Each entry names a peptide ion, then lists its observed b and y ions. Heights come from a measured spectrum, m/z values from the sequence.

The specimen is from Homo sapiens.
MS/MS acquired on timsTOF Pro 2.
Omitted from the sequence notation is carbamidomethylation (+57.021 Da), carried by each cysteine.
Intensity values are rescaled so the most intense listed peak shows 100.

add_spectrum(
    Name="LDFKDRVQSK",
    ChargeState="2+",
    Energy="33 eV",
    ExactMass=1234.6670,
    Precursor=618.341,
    x=[234.145, 362.203, 461.272, 504.282, 617.373, 619.309, 732.400, 775.410, 860.495, 1002.537, 1007.563, 1089.569, 1122.590],
    RelativeIntensity=[58, 28, 44, 66, 34, 33, 62, 84, 100, 52, 41, 28, 12],
    ion=["y2", "y3", "y4", "b4", "y5", "b5", "y6", "b6", "y7", "b8", "y8", "b9", "y9"]
)

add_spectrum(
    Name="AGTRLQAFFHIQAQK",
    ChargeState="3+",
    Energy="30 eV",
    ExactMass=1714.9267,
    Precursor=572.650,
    x=[346.208, 386.215, 436.243, 474.267, 499.299, 565.299, 587.351, 621.841, 627.357, 685.870, 698.394, 721.389, 724.410, 785.418, 845.463, 871.478, 992.531, 1089.584],
    RelativeIntensity=[38, 53, 74, 37, 5, 60, 51, 22, 44, 81, 29, 100, 45, 33, 12, 42, 41, 4],
    ion=["y3", "b4", "y7++", "y4", "b5", "b10++", "y5", "b11++", "b6", "b12++", "b7", "b13++", "y6", "b14++", "b8", "y7", "b9", "y9"]
)

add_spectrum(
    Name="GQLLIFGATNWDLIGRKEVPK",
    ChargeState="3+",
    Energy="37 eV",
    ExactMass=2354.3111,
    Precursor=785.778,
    x=[244.166, 299.171, 343.234, 412.255, 472.277, 520.335, 525.340, 577.848, 600.372, 670.888, 672.408, 727.909, 729.429, 756.473, 778.433, 800.466, 813.494, 813.952, 842.462, 901.514, 915.997, 926.578, 972.539, 1015.557, 1029.081, 1039.662, 1056.584, 1085.623, 1154.689, 1201.636, 1454.811, 1555.859],
    RelativeIntensity=[7, 40, 6, 70, 10, 7, 55, 9, 7, 9, 6, 5, 7, 8, 14, 5, 8, 10, 100, 8, 89, 6, 32, 3, 62, 5, 7, 26, 7, 6, 4, 5],
    ion=["y2", "b3", "y3", "b4", "y4", "y9++", "b5", "y10++", "y5", "y11++", "b6", "y12++", "b7", "y6", "y13++", "b8", "y7", "y14++", "y15++", "b9", "y16++", "y8", "y17++", "b10", "y18++", "y9", "b19++", "y19++", "y10", "b11", "y12", "y13"]
)

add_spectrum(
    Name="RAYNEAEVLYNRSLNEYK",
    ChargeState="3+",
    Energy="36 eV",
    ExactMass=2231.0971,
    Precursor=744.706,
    x=[310.176, 417.691, 505.252, 523.767, 605.299, 634.294, 699.872, 740.371, 753.378, 783.887, 834.374, 840.429, 897.450, 933.442, 961.971, 1023.522, 1046.526, 1299.669],
    RelativeIntensity=[81, 34, 64, 7, 34, 7, 68, 81, 28, 100, 80, 45, 77, 51, 57, 51, 75, 35],
    ion=["y2", "b7++", "b4", "b9++", "b10++", "b5", "y11++", "b12++", "y6", "b13++", "b7", "b14++", "b15++", "b8", "b16++", "y8", "b9", "y10"]
)

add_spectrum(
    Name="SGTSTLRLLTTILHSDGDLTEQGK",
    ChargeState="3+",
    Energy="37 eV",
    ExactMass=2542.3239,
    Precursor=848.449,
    x=[562.283, 593.770, 675.367, 679.406, 747.936, 816.457, 847.416, 848.965, 864.444, 934.989, 991.531, 1030.589, 1042.055, 1049.475, 1186.533, 1357.805],
    RelativeIntensity=[42, 100, 92, 56, 64, 56, 79, 71, 88, 73, 69, 76, 39, 57, 47, 52],
    ion=["y5", "y11++", "y6", "b13++", "b14++", "b8", "y8", "b16++", "y16++", "b18++", "b19++", "b10", "b20++", "y10", "y11", "b13"]
)

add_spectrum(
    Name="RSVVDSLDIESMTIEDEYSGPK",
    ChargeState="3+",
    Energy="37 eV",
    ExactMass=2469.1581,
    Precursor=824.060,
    x=[388.219, 493.269, 601.307, 644.336, 680.325, 717.351, 743.324, 773.893, 795.352, 872.447, 924.395, 985.531, 1037.479, 1064.486, 1114.574, 1138.526, 1201.606, 1269.567, 1332.646, 1433.694],
    RelativeIntensity=[42, 85, 100, 39, 34, 88, 20, 46, 39, 36, 36, 9, 46, 61, 4, 44, 22, 4, 49, 12],
    ion=["y4", "b9++", "b11++", "b6", "y6", "b13++", "y13++", "b14++", "y7", "b8", "y8", "b9", "y9", "y19++", "b10", "y10", "b11", "y11", "b12", "b13"]
)

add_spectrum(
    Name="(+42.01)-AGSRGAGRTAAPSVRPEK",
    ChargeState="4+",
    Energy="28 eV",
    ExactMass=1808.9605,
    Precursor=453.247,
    x=[373.208, 378.199, 406.735, 414.210, 428.723, 442.253, 464.241, 471.231, 477.772, 499.760, 529.309, 542.268, 548.286, 591.802, 628.378, 641.337, 698.886, 715.410, 767.914, 812.462, 883.500, 927.476, 954.537, 1055.584],
    RelativeIntensity=[19, 32, 33, 8, 22, 28, 34, 19, 23, 100, 25, 21, 15, 83, 17, 21, 21, 63, 21, 24, 19, 8, 14, 10],
    ion=["y3", "b8++", "y7++", "b4", "b9++", "y8++", "b10++", "b5", "y9++", "b11++", "y4", "b6", "b12++", "b13++", "y5", "b14++", "y14++", "y6", "b16++", "y7", "y8", "b10", "y9", "y10"]
)

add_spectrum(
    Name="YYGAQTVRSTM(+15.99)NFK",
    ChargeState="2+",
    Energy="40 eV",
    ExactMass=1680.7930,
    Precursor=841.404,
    x=[294.181, 384.155, 899.440, 1099.556, 1298.652, 1388.626],
    RelativeIntensity=[100, 84, 39, 19, 14, 56],
    ion=["y2", "b3", "y7", "y9", "y11", "b12"]
)

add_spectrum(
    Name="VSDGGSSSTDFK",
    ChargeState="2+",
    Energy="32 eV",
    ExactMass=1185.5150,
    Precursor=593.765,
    x=[294.181, 302.135, 416.178, 503.210, 510.256, 597.288, 684.320, 771.352, 828.373, 885.395, 893.348, 1000.422, 1040.417, 1087.454],
    RelativeIntensity=[41, 71, 62, 31, 52, 36, 80, 40, 37, 100, 25, 65, 36, 45],
    ion=["y2", "b3", "b5", "b6", "y4", "y5", "y6", "y7", "y8", "y9", "b10", "y10", "b11", "y11"]
)

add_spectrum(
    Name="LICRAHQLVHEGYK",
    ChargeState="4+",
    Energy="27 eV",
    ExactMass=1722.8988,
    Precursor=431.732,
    x=[310.176, 367.198, 376.205, 440.235, 487.259, 496.240, 496.777, 546.311, 633.299, 669.357, 707.872, 732.367, 749.373, 751.403, 845.452, 879.462, 973.510, 992.546, 1091.614, 1110.569, 1181.606],
    RelativeIntensity=[27, 57, 42, 72, 37, 64, 67, 45, 100, 34, 65, 34, 48, 50, 27, 51, 14, 43, 12, 19, 25],
    ion=["y2", "y3", "b6++", "b7++", "y8++", "y4", "b8++", "b9++", "y5", "y11++", "b12++", "y6", "y12++", "b6", "y7", "b7", "y8", "b8", "b9", "y9", "y10"]
)